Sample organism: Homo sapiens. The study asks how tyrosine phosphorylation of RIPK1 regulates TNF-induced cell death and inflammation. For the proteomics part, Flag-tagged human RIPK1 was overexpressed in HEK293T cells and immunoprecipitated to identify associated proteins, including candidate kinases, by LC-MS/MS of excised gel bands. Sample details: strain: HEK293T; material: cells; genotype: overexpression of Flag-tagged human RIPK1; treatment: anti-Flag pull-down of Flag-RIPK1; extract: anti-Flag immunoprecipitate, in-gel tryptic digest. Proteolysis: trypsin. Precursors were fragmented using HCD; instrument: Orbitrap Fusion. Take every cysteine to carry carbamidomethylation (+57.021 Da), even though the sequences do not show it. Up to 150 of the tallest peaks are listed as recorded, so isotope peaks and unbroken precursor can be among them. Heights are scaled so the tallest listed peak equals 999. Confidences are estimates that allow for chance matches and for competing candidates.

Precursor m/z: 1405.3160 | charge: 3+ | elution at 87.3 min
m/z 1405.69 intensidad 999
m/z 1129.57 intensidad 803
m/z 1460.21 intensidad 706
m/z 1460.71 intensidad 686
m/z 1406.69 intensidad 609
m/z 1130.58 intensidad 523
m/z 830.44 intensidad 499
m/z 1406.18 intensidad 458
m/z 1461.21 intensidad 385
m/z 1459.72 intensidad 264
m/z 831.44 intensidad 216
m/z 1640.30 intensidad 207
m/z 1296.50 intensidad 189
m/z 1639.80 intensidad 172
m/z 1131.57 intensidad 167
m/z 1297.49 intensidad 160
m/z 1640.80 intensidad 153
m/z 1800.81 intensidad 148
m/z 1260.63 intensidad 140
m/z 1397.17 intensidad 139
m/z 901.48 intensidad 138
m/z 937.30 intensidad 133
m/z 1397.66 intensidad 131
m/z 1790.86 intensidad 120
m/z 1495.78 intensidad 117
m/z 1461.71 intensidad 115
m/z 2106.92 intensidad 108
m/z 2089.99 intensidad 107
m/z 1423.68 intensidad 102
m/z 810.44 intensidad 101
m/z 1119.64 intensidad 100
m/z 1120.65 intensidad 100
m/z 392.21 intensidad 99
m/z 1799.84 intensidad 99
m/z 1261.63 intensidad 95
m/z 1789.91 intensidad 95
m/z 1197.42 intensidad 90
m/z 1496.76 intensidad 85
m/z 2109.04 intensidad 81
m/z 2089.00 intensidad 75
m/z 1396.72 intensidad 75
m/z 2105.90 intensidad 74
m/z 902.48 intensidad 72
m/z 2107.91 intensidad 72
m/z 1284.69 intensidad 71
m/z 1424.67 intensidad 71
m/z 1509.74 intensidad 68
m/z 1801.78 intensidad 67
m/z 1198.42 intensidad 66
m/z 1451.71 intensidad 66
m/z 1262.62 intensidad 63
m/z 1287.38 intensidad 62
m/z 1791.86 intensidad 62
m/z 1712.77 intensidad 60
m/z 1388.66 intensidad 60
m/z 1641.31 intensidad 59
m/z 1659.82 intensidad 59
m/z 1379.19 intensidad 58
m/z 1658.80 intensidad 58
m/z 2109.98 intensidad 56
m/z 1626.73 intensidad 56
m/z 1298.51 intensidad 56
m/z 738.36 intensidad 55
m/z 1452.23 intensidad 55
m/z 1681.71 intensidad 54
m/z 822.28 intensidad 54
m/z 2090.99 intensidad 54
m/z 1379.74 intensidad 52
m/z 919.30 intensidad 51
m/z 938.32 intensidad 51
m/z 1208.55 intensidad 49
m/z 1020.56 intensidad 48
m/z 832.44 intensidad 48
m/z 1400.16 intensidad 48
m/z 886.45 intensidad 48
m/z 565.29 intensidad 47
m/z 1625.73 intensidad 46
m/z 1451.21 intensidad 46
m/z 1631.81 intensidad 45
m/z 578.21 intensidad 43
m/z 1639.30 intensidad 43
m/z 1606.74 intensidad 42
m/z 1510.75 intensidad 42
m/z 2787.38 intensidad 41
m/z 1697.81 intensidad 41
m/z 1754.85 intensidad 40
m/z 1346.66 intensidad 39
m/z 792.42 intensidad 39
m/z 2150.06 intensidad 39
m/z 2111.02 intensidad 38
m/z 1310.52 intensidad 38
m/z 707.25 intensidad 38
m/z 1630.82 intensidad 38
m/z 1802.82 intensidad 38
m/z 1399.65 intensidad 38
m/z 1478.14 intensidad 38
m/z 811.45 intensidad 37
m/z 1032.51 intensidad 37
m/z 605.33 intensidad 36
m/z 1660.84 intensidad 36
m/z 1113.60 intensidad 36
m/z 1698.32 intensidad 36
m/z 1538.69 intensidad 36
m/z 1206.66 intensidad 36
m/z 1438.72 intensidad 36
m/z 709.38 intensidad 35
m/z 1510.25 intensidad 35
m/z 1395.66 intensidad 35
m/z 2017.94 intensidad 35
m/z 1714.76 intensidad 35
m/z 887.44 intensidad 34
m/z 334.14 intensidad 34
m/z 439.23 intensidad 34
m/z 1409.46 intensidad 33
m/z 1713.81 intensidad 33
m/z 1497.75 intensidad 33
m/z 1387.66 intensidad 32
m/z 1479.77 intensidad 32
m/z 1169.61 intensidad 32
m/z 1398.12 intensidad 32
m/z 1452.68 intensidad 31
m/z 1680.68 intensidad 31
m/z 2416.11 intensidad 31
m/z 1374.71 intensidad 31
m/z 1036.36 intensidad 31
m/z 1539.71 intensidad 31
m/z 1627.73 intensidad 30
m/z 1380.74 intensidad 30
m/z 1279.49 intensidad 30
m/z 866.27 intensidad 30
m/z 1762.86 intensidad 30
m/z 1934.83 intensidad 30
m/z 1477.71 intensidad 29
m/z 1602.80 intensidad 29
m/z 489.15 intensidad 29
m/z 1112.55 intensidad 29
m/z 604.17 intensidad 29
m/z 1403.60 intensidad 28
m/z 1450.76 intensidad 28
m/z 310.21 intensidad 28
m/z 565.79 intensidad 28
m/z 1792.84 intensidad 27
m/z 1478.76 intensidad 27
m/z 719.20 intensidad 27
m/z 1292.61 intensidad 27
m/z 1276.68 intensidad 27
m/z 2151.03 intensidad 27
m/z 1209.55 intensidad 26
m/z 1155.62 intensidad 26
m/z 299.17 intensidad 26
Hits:
* AFDEDEDDPYVPMRPGVATPLVSSSDYMPMAPQNVSASK, 0.99
Calculated monoisotopic mass: 4212.8966 Da; Share of listed intensity explained: 47%; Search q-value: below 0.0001; Source protein: Insulin receptor substrate 4 (IRS4, O14654); Organism: Homo sapiens; Measured neutral mass: 4212.926 Da
Peak identities:
  310.21 internal PLV
  334.14 b3+
  392.21 y4+
  439.23 internal PQNV
  489.15 internal DEDE
  565.29 y11++
  565.79 y11++ 13C
  578.21 b5+
  605.33 y6+
  707.25 b6+
  822.28 b7+
  830.44 y8+
  831.44 y8+ 13C
  901.48 y9+
  902.48 y9+ 13C
  919.30 b8-H2O+
  937.30 b8+
  1032.51 y10+
  1112.55 y11-NH3+
  1129.57 y11+
  1130.58 y11+ 13C
  1131.57 y11+ 13C2
  1197.42 b10+
  1198.42 b10+ 13C
  1260.63 y12+
  1261.63 y12+ 13C
  1296.50 b11+
  1399.65 precursor-NH3+++
  1423.68 y13+
  1451.21 y28-NH3++
  1451.71 y28-NH3++ 13C
  1459.72 y28++
  1460.21 y28++ 13C
  1460.71 y28++ 13C2
  1461.21 y28++ 13C3
  1538.69 y14+
  1539.71 y14+ 13C
  1625.73 y15+
  1626.73 y15+ 13C
  1627.73 y15+ 13C2
  1630.82 y31-NH3++
  1639.30 y31++
  1680.68 b14+
  1712.77 y16+
  2105.90 b19+
  2106.92 b19+ 13C
  2107.91 b19+ 13C2
  2109.04 y20+